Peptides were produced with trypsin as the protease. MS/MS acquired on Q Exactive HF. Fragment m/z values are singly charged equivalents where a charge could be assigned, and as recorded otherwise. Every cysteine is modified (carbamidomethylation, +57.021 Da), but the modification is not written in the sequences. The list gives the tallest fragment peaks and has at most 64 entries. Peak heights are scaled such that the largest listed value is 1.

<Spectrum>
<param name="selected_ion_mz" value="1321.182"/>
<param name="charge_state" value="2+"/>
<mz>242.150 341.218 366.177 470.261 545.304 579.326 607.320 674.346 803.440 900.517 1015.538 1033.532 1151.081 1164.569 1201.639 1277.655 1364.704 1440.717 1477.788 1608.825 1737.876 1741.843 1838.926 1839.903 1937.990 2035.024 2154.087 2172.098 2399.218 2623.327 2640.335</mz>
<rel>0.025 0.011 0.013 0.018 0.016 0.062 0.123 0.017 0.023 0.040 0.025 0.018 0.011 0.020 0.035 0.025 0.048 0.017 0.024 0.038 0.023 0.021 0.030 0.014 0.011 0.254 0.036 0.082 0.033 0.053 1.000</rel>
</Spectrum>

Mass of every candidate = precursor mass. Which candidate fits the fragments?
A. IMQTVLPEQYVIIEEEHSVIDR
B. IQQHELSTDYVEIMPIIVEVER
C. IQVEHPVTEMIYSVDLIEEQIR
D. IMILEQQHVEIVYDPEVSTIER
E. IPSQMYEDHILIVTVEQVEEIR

C = IQVEHPVTEMIYSVDLIEEQIR.

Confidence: near certain
Peak labels: 242.150 (b2+), 341.218 (b3+), 366.177 (internal VEH), 470.261 (b4+), 545.304 (y4+), 579.326 (a5+), 607.320 (b5+), 674.346 (y5+), 803.440 (b7+), 900.517 (y7+), 1015.538 (y8+), 1033.532 (b9+), 1151.081 (y19++), 1164.569 (b10+), 1201.639 (y10+), 1277.655 (b11+), 1364.704 (y11+), 1440.717 (b12+), 1477.788 (y12+), 1608.825 (y13+), 1737.876 (y14+), 1741.843 (b15+), 1838.926 (y15+), 1937.990 (y16+), 2035.024 (y17+), 2154.087 (y18-H2O+), 2172.098 (y18+)